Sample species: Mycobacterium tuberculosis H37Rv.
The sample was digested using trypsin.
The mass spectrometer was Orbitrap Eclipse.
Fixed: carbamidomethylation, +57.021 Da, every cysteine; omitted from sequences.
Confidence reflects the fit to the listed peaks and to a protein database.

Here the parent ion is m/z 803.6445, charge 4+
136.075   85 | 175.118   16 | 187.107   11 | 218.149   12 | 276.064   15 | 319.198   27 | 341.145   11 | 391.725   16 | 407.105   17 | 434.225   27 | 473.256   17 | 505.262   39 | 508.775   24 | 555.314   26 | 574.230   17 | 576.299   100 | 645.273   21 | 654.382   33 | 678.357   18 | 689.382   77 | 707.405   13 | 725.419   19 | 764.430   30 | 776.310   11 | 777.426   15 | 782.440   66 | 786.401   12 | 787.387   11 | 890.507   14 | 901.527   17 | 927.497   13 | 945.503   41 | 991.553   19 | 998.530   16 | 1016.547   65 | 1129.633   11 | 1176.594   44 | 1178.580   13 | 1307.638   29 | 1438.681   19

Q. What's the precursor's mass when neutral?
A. 3210.549 Da, found by subtracting 1.00728 from the m/z and multiplying the difference by 4.

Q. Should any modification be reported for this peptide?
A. None.

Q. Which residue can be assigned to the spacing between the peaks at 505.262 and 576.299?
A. Gap: 71.037 | Match: alanine (A) | Residue mass: 71.037

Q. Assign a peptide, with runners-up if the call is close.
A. TPTIAAVAGYALGGGCELAMMCDVLIAADTAK, 98%

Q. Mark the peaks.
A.
- 136.075: immonium Y
- 218.149: y2
- 276.064: int CD
- 319.198: y3
- 407.105: int MCD
- 434.225: y4
- 505.262: y5
- 555.314: b6
- 576.299: y6
- 654.382: b7
- 689.382: y7
- 707.405: b8-18
- 725.419: b8
- 764.430: b9-18
- 782.440: b9
- 901.527: y9
- 927.497: b10-18
- 945.503: b10
- 998.530: b11-18
- 1016.547: b11
- 1129.633: b12
- 1176.594: y11
- 1307.638: y12
- 1438.681: y13

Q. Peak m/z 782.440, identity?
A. m/z 782.440, ion b9, the first 9 residues (TPTIAAVAG), charge 1+.

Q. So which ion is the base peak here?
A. The peak at m/z 576.299 comes from y6, that is, the last 6 residues (AADTAK), charge 1+.

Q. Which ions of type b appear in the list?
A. b6, b7, b8, b9, b10, b11 and b12.

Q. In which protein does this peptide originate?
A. Probable enoyl-CoA hydratase EchA8 (echA8, P9WNN9), residues 95 to 126.